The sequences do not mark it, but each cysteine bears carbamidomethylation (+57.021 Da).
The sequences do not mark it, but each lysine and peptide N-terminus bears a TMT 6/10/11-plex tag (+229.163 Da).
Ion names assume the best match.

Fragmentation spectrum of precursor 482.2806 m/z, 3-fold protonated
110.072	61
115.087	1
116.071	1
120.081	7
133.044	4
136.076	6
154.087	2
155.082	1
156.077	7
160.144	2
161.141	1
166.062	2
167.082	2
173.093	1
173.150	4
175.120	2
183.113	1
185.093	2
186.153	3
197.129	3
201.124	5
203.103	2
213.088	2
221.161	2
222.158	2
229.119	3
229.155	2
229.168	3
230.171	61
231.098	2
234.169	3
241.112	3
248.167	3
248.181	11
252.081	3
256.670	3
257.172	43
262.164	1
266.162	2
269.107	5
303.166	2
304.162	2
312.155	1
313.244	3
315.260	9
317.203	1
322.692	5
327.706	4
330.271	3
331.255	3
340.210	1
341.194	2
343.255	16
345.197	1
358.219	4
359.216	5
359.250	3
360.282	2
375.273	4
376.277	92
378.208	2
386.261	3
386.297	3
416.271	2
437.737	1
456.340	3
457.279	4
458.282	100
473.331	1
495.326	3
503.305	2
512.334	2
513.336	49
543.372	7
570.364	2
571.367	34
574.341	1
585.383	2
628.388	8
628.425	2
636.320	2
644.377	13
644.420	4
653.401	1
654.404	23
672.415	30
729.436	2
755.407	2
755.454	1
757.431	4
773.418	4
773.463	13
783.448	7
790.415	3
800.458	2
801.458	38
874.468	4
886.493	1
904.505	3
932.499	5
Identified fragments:
376.277	y1 +K
513.336	y2 +H
257.172	y2++
644.377	y3 +M
322.692	y3++
773.418	y4 +E
874.468	y5 +T
437.737	y5++
343.255	b1 +I
458.282	b2 +N(+0.98)
571.367	b3 +I
672.415	b4 +T
801.458	b5 +E
932.499	b6 +M
359.250	y1-NH3
495.326	y2-H2O
755.407	y4-H2O
378.208	y4-H2O++
654.404	b4-H2O
783.448	b5-H2O
315.260	a1
543.372	a3
644.420	a4
773.463	a5
904.505	a6
201.124	internal N(+0.98)I-CO
203.103	internal TE-CO
213.088	internal TE-H2O
229.119	internal N(+0.98)I
231.098	internal TE
241.112	internal MH-CO
269.107	internal MH
110.072	immonium H
230.171	whole tag
Sequence: IN(+0.98)ITEMHK (99%)
PTMs: deamidation on N2
Molecular formula: C58[13C]8H111N13[15N]2O18S
Theoretical neutral mass: 1443.8161 Da
Error: +2.7 ppm
Explained intensity: 79%
Protein: Thrombospondin type-1 domain-containing protein 4 (Thsd4, Q3UTY6)
Location: 440-447
Organism: Mus musculus
Order not shown by the fragments: none

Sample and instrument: Derived from Mus musculus. Experimental condition: strain: C57BL/6J; material: pancreatic islets.